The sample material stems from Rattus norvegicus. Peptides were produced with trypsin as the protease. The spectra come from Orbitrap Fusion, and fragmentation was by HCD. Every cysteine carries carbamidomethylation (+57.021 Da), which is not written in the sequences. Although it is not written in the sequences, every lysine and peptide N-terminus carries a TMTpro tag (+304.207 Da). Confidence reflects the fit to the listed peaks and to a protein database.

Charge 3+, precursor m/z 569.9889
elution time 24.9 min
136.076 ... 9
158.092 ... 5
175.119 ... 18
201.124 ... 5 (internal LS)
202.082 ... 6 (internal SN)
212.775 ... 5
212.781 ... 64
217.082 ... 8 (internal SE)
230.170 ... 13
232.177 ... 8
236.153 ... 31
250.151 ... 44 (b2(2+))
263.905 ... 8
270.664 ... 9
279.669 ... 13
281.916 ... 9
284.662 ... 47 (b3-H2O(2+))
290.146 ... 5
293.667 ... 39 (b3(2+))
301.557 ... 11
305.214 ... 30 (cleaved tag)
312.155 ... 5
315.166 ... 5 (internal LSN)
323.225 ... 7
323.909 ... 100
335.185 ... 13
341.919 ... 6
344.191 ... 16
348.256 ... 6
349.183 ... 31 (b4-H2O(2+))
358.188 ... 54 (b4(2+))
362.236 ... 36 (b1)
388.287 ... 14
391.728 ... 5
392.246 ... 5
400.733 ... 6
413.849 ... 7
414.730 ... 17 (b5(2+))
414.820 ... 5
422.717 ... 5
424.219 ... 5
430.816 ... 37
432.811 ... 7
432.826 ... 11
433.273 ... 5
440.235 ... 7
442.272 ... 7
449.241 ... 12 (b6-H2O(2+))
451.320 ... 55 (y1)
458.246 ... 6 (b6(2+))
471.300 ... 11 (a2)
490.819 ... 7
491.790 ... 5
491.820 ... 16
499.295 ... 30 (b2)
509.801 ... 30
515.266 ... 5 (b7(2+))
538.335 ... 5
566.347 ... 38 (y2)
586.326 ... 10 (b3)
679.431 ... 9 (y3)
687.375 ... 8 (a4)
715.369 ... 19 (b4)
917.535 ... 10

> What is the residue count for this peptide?
The peptide is 10 residues long.

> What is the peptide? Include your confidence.
GHSELSNLDK
Chance of being right: 99%
Alternative assignments: n/a

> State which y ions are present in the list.
y1, y2 and y3.

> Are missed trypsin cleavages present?
Zero.